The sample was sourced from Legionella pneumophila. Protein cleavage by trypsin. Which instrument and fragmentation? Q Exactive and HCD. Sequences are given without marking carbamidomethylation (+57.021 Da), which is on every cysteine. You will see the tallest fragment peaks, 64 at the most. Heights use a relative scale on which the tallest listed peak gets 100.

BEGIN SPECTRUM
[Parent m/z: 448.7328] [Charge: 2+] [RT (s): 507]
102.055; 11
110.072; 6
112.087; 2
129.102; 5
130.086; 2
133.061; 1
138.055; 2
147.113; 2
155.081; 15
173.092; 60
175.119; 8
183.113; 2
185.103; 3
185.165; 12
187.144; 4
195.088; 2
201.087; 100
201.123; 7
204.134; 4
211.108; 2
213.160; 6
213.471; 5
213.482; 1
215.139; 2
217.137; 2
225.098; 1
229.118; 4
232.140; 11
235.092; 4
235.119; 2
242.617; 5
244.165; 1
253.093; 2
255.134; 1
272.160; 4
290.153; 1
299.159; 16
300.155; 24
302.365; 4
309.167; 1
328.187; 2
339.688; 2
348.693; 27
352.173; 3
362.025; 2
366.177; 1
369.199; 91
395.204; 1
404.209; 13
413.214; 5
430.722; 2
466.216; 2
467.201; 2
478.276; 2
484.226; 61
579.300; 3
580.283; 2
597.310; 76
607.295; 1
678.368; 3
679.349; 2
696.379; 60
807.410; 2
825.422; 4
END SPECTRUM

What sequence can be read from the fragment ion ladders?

For precursor m/z 448.7328 and charge 2+: neutral mass 895.451 Da.

y series, reading in from the C-terminus, initial value water plus a proton (19.018):
y1 175.119: +156.101 = R
y2 232.140: +57.021 = G
y3 369.199: +137.059 = H
y4 484.226: +115.027 = D
y5 597.310: +113.084 = L/I
y6 696.379: +99.069 = V
y7 825.422: +129.043 = E
Subtract the last y ion from the whole peptide (MH+): 71.04 = A

For the b series, read from the N-terminus and start from a proton (1.007):
b2 201.087: +200.080 = maybe A + E; order not shown
b3 300.155: +99.068 = V

The peptide matched here is AEVLDHGR; its mass is calculated as 895.451 Da. The masses do not tell L from I, so that choice is not read from the ladders.

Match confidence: 0.99
Peaks accounted for: 175.119 y1 +R, 232.140 y2 +G, 369.199 y3 +H, 484.226 y4 +D, 242.617 y4(2+), 597.310 y5 +L, 299.159 y5(2+), 696.379 y6 +V, 348.693 y6(2+), 825.422 y7 +E, 413.214 y7(2+), 201.087 b2 +AE, 300.155 b3 +V, 352.173 y3-NH3, 466.216 y4-H2O, 467.201 y4-NH3, 579.300 y5-H2O, 580.283 y5-NH3, 290.153 y5-H2O(2+), 678.368 y6-H2O, 679.349 y6-NH3, 339.688 y6-H2O(2+), 807.410 y7-H2O, 404.209 y7-H2O(2+), 173.092 a2, 272.160 a3, 185.165 int VL-CO, 195.088 int HG, 201.123 int EV-CO, 211.108 int EV-H2O, 213.160 int VL, 225.098 int DH-CO, 229.118 int EV, 253.093 int DH, 328.187 int VLD, 366.177 int LDH, 102.055 imm. E, 110.072 imm. H, 112.087 imm. R-NH3